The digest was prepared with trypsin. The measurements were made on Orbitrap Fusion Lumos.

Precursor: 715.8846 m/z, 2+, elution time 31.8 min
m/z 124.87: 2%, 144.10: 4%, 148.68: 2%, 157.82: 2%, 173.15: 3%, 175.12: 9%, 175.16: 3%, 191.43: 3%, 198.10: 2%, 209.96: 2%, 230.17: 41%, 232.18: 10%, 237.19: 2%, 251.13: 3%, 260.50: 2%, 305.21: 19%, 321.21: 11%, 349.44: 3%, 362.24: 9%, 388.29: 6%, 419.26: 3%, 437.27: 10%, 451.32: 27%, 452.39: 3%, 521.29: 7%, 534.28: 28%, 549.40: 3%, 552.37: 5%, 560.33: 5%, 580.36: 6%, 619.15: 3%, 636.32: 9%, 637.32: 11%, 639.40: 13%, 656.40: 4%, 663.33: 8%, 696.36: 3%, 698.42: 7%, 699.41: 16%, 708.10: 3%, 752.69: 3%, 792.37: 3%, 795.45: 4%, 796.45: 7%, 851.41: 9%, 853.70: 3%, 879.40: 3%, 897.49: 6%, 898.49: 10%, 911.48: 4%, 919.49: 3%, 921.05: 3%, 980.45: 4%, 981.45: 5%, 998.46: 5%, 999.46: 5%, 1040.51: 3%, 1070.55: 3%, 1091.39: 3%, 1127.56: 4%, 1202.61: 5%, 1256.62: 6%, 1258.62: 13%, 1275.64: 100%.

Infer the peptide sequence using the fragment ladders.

The uncharged mass of the precursor at m/z 715.8846 (2+) is 1429.755 Da.

Beginning at water plus a proton (19.018), read the y ions from the C-terminus:
y1 451.32: +432.30 = K(+304.21)
y2 552.37: +101.05 = T
y3 639.40: +87.03 = S
y5 897.49: +258.09 = a mass that would fit E + E
From the final y ion to the whole peptide (MH+): 533.27 = tentatively D + N, after taking off the terminal +304.21, order unknown

b series (read from the N-terminus; start 1.007, a proton):
b1 362.24: +361.23 = G with the terminal +304.21
b2 419.26: +57.02 = G
b3 534.28: +115.02 = a mass that would fit D
b4 663.33: +129.05 = E
b5 792.37: +129.04 = E
b6 879.40: +87.03 = S
b7 980.45: +101.05 = T
MH+ less water exceeds the last b ion by 432.30, corresponding to K(+304.21)

From these steps alone: (tmtpro)-GG(115.02 Da)EESTK(tmtpro).

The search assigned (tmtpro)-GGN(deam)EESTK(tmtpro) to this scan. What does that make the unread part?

115.02 = N(deam) (calculated 115.027)
Whole peptide: calculated 1429.755 Da, measured 1429.755.

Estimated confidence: high, 99%
Interpreted peaks: [(305.21, "whole tag"), (362.24, "b1+"), (419.26, "b2+"), (451.32, "y1+"), (534.28, "b3+"), (552.37, "y2+"), (639.40, "y3+"), (663.33, "b4+"), (792.37, "b5+"), (851.41, "a6+"), (879.40, "b6+"), (897.49, "y5+"), (980.45, "b7+")]